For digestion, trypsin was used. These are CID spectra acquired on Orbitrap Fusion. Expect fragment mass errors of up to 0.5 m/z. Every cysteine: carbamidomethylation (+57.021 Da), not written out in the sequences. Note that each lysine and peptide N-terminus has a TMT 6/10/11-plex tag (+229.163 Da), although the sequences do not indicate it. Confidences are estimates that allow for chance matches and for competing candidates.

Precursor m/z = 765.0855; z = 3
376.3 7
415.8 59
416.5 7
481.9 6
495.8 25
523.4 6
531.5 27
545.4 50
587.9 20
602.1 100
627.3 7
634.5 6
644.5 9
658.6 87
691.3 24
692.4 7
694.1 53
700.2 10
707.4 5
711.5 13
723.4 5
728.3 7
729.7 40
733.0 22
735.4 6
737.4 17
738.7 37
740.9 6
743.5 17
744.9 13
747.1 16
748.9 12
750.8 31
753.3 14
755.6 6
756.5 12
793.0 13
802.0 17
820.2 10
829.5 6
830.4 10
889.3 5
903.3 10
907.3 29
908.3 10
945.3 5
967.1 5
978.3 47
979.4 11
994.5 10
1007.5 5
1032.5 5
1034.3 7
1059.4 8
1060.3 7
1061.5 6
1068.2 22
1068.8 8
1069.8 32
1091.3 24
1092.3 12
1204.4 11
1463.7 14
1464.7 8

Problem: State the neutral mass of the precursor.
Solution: 2292.235 Da. Working: subtract the proton mass 1.00728 from the m/z, then multiply by 3.

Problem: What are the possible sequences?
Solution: {"KQDCVLLASEGTQVMR": "firm"}

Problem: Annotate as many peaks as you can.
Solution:
415.8 b3 2+
495.8 b4 2+
545.4 b5 2+
634.5 y5
658.6 b7 2+
691.3 y6
692.4 y6 isotope
694.1 b8 2+
723.4 y13-H2O 2+
728.3 b9-H2O 2+
737.4 b9 2+
793.0 b10-H2O 2+
802.0 b10 2+
820.2 y7
830.4 b3 or b11 2+
889.3 y8-H2O
907.3 y8
908.3 y8 isotope
945.3 b13 2+
978.3 y9
979.4 y9 isotope
994.5 b14 2+
1091.3 y10
1092.3 y10 isotope
1204.4 y11
1463.7 y13
1464.7 y13 isotope

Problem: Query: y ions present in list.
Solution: y5, y6, y7, y8, y9, y10, y11 and y13.